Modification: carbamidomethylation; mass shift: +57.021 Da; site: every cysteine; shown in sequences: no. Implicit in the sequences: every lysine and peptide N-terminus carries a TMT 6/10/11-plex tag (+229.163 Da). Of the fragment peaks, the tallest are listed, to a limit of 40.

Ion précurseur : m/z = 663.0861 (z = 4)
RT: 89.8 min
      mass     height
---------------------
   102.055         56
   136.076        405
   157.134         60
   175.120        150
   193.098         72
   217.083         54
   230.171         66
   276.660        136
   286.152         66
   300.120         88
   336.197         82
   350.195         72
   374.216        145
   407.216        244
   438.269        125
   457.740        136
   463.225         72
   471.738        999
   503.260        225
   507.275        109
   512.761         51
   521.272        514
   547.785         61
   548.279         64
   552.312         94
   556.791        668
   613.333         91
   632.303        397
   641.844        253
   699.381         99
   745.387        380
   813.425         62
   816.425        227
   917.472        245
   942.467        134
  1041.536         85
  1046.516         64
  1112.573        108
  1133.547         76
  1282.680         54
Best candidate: AHNFNEVALGYASETAIEEAQR (firm, 99%)
PTMs: only the fixed ones | Formula: C112[13C]4H178N31[15N]O39 | Calculated mass: 2648.3033 Da | Mass error: +4.5 ppm | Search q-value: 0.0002 | Protein: Glutamate synthase (NADPH), homotetrameric (Dhaf_3501, B8FQ58) | Position in protein: 19-40 | Protein's organism: Desulfitobacterium hafniense | Stretches of unproven order: A1-H2, Y11-A12, A20-Q21
Interpreted peaks: 471.74 b6^2, 556.79 b8^2, 521.27 b7^2, 136.08 imm Y, 632.30 y5, 745.39 y6, 641.84 b10^2, 917.47 y8, 407.22 b5^2, 816.43 y7, 503.26 y4, 175.12 y1, 374.22 y3, 276.66 b3^2, 942.47 b6, 438.27 b2, 1112.57 b8, 699.38 b4, 552.31 b3, 613.33 b9^2, 1041.54 b7, 1133.55 y10, 350.20 b4^2, 463.23 b6-17^2, 230.17 cleaved tag, 286.15 y2-17, 548.28 b8-17^2, 1046.52 y9, 813.43 b5, 547.79 b8-18^2, 102.06 imm E, 217.08 int SE, 1282.68 b10, 512.76 b7-17^2

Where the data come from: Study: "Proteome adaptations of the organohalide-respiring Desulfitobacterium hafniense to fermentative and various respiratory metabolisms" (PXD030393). Source species: Desulfitobacterium hafniense DCB-2. Sample conditions: strain: DCB-2; material: cells; extract: OFF-Gel peptide fraction; fraction: 02. The protein sample was treated with trypsin for digestion. Setup: Orbitrap Fusion Lumos, HCD.